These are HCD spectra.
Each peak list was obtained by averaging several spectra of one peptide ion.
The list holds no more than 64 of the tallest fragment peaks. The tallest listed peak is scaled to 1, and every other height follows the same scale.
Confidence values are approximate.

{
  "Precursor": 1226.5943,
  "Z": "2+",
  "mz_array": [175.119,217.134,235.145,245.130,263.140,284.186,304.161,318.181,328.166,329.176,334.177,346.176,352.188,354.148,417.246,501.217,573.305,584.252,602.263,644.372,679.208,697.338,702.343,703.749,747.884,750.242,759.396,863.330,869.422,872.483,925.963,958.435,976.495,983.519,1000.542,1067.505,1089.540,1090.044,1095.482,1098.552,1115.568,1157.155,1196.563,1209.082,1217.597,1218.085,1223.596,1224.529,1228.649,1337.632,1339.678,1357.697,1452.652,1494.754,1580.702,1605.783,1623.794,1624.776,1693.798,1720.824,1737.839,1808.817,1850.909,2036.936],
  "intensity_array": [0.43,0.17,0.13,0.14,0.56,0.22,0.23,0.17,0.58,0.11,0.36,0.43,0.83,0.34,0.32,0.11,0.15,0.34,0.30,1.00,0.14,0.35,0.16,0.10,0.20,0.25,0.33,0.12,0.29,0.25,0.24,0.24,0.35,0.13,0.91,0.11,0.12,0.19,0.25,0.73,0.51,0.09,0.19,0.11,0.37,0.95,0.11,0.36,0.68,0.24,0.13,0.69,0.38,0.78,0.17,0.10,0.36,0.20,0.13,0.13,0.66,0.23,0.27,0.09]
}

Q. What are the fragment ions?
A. y1 at 175.119 | y2 at 304.161 | y3 at 417.246 | y5 at 644.372 | y6 at 759.396 | y7 at 872.483 | y8 at 1000.542 | y9 at 1115.568 | y10 at 1228.649 | y11 at 1357.697 | y12 at 1494.754 | y12 2+ at 747.884 | y13 at 1623.794 | y14 at 1737.839 | y14 2+ at 869.422 | y15 at 1850.909 | y15 2+ at 925.963 | y16 2+ at 976.495 | y18 2+ at 1098.552 | b3 at 354.148 | b4 at 501.217 | b5 at 602.263 | b8 at 958.435 | b9 at 1095.482 | b10 at 1224.529 | b11 at 1337.632 | b12 at 1452.652 | b13 at 1580.702 | b14 at 1693.798 | b15 at 1808.817 | y8-NH3 at 983.519 | y11-H2O at 1339.678 | y13-H2O at 1605.783 | y14-NH3 at 1720.824 | y18-H2O 2+ at 1089.540 | y18-NH3 2+ at 1090.044 | b5-H2O at 584.252 | b6-H2O at 697.338 | a9 at 1067.505 | parent-H2O 2+ at 1217.597 | parent-NH3 2+ at 1218.085 | PF-CO internal at 217.134 | PF internal at 245.130 | PFT-H2O internal at 328.166 | TLN internal at 329.176 | PFT internal at 346.176 | PFTLN internal at 573.305 | PFTLNE internal at 702.343 | y13 isotope at 1624.776

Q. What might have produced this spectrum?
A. C[Pyro-carbamidomethyl]IPFTLNEHELDQLDNIIER
Confidence in the match: almost certain

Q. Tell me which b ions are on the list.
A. b3, b4, b5, b8, b9, b10, b11, b12, b13, b14 and b15.